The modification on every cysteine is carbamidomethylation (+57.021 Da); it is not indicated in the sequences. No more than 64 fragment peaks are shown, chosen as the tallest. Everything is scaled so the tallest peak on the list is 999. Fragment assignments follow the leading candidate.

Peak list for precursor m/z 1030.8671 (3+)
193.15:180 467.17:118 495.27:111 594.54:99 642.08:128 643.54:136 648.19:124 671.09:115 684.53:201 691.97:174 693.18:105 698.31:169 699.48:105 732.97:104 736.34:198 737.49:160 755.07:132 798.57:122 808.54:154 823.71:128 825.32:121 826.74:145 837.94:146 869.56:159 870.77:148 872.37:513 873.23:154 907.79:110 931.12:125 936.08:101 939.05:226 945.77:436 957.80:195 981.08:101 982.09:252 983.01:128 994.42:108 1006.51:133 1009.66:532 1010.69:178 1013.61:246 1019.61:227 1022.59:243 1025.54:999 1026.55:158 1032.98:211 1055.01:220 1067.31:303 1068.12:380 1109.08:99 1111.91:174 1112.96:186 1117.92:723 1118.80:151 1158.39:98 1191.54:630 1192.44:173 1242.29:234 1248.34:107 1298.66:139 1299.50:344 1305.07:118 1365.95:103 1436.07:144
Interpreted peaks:
* 798.57 = y_8
* 869.56 = y_9
* 823.71 = y_15^2
* 872.37 = y_16^2
* 945.77 = y_17^2
* 981.08 = y_18^2
* 1067.31 = y_20^2
* 1117.92 = y_21^2
* 1191.54 = y_22^2
* 1298.66 = y_24^2
* 1436.07 = y_27^2
* 957.80 = y_27^3
* 495.27 = b_5
* 1055.01 = b_19^2
* 1111.91 = b_20^2
* 1365.95 = b_26^2
* 193.15 = a_2
* 467.17 = a_5
Proposed peptide: GYGGCNTFTATAFPLREQHLAVGPLALTK - 99%
Mods: only the fixed ones; Molecular formula: C139H216N38O40S; Theoretical neutral mass: 3089.5757 Da; Precursor mass error: +1.2 ppm; Matched intensity: 34%; Bonds covered: 13 of 28; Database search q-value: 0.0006; Observed mass: 3089.579 Da; Residues the ladder does not order: G1-Y2, G3-C5, N6-T7, A10-T11, L15-H19, V22-A26, L27-K29

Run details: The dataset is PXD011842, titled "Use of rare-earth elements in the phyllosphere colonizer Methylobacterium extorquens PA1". This sample is of Methylorubrum extorquens PA1 origin. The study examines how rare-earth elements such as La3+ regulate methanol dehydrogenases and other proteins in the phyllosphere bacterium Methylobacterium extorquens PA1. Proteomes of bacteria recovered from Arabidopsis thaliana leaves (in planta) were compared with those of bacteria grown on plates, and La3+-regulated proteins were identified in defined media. Sample details: strain: PA1; material: bacterial cells. The protease used was trypsin. The peptide ions were fragmented by HCD; the mass spectrometer was Orbitrap Fusion. Fragment m/z values are accurate only to about 0.5.